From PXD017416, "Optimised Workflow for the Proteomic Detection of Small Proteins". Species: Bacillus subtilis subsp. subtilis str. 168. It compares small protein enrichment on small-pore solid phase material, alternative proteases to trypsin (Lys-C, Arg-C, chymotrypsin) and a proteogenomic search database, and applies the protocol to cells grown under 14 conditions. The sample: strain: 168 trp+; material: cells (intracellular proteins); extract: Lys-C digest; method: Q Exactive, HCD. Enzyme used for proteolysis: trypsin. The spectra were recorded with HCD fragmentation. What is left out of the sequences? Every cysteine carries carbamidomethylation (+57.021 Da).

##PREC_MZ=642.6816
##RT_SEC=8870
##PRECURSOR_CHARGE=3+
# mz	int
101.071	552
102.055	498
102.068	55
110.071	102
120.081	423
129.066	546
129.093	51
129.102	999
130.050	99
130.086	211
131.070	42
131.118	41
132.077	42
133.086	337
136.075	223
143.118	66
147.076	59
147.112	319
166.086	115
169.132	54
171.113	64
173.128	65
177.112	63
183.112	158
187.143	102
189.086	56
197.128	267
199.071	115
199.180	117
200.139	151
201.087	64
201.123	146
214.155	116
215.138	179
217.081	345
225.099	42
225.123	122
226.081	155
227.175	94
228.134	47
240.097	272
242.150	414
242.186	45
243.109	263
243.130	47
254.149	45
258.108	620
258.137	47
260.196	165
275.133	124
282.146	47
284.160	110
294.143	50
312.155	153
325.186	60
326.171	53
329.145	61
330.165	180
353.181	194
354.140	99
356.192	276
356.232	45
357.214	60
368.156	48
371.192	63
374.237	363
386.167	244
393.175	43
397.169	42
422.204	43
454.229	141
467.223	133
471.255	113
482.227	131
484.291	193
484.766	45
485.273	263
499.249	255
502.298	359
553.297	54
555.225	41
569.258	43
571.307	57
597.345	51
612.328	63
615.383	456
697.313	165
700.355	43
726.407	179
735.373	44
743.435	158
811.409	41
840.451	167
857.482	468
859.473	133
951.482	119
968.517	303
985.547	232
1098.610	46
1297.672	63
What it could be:
1) GAEQIISEIQNQLQNLK - 0.99
Modifications: none
Molecular formula: C82H140N24O29
Monoisotopic mass: 1925.0218 Da
Mass error: +0.6 ppm
Intensity explained: 70%
Cleavages seen: 14 of 16
Species: Bacillus subtilis
Measured neutral mass: 1925.023 Da
Cleavage: one end was not made by the enzyme
Order not shown by the fragments: G1-A2, S7-E8
Assignments: y1 (147.112) | y2 (260.196) | y3 (374.237) | y4 (502.298) | y5 (615.383) | y6 (743.435) | y7 (857.482) | y8 (985.547) | y9 (1098.610) | b2 (129.066) | b3 (258.108) | b4 (386.167) | b5 (499.249) | b6 (612.328) | y1-H2O (129.102) | y1-NH3 (130.086) | y2-H2O (242.186) | y3-NH3 (357.214) | y4-NH3 (485.273) | y6-NH3 (726.407) | y7-NH3 (840.451) | y8-NH3 (968.517) | y8-NH3^2+ (484.766) | y11-NH3 (1297.672) | b3-H2O (240.097) | b4-H2O (368.156) | b5-NH3 (482.227) | a2 (101.071) | a5 (471.255) | IS-CO internal (173.128) | IS-H2O internal (183.112) | SE-CO internal (189.086) | SE-H2O internal (199.071) | II-CO internal (199.180) | NL-CO internal (200.139) | AE internal (201.087) | IS internal (201.123) | QI-CO internal (214.155) | SE internal (217.081) | II internal (227.175) | NL internal (228.134) | QI internal (242.150) | QN internal (243.109) | ISE-H2O internal (312.155) | AEQ internal (329.145) | ISE internal (330.165) | EQI-H2O internal (353.181) | IQN internal (356.192) | EQI internal (371.192) | imm(E) (102.055)